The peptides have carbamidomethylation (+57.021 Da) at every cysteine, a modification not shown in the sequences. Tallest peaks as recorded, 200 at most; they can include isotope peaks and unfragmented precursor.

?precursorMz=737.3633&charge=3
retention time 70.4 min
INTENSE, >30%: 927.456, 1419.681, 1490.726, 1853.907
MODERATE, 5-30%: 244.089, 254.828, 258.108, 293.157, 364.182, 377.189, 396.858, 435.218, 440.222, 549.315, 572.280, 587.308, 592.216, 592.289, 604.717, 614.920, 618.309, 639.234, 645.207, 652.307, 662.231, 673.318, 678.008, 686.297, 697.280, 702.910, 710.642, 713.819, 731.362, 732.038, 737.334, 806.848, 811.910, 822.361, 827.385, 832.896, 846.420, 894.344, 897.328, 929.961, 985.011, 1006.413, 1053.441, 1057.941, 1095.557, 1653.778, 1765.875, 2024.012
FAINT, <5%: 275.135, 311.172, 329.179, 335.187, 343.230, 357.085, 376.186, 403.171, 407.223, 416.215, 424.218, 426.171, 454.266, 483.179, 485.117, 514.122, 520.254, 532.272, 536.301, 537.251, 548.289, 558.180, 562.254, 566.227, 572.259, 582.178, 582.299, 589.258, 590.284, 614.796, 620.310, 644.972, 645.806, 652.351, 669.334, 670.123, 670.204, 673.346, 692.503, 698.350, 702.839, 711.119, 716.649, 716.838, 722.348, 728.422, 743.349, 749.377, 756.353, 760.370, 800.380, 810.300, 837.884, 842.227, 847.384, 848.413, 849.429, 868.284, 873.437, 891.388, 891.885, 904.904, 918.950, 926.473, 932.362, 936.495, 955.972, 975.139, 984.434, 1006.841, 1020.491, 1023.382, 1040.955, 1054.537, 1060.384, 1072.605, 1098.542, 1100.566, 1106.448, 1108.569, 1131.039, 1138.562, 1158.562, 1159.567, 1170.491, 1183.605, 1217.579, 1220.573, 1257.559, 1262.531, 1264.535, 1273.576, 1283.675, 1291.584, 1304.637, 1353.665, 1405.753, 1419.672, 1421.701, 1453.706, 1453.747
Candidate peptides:
* GEGISLYAPSHGLQEVYFDK, probability 90%
Modifications: none | Calculated mass: 2209.0691 Da | Precursor mass error: -0.5 ppm | Bonds covered: 10 of 19 | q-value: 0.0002 | Source protein: Vitellogenin (LOC115192166, A0A674F724) | Protein positions: 1503-1522 | Neutral mass: 2209.068 Da
Labelled peaks: y16 1853.91 | y13 1490.73 | y12 1419.68 | y16²⁺ 927.46 | y14 1653.78 | y18 2024.01 | int QE 258.11 | y4 572.28 | b3 244.09 | y10²⁺ 618.31 | precursor-H2O³⁺ 731.36 | y14²⁺ 827.39 | y16-NH3²⁺ 918.95 | y10-H2O 1217.58 | y9 1098.54 | int PSHGLQ 620.31 | y6 800.38 | y11-H2O 1304.64

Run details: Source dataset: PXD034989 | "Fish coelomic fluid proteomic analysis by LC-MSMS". Digestion was done with trypsin. Which instrument? timsTOF Pro.